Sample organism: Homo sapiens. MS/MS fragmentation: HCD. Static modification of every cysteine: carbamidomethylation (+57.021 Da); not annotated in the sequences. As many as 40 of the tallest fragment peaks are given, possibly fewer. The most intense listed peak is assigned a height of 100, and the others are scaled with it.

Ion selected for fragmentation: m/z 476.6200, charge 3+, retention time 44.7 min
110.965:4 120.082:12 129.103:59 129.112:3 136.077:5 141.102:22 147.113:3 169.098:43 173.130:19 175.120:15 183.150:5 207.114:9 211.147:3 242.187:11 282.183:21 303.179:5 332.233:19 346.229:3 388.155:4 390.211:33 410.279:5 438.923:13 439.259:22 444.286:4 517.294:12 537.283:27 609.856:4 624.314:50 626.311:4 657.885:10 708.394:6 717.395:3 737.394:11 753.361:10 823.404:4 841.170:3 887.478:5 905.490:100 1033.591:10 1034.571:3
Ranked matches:
* IPAIKPALSFSQR | firm
Modifications: none; Precursor error: +6.0 ppm; Intensity explained: 68%; Taxon: Homo sapiens; Order not shown by the fragments: P6-A7
Ion assignments: {"120.08": "imm F", "141.10": "int(PA-CO)", "169.10": "int(PA)", "175.12": "y1", "183.15": "a2", "211.15": "b2", "242.19": "int(IK)", "282.18": "b3", "303.18": "y2", "346.23": "b7^2+", "390.21": "y3", "410.28": "int(PAIK)", "438.92": "y12^3+", "517.29": "y9^2+", "537.28": "y4", "624.31": "y5", "657.89": "y12^2+", "737.39": "y6", "887.48": "y8-H2O", "905.49": "y8", "1033.59": "y9"}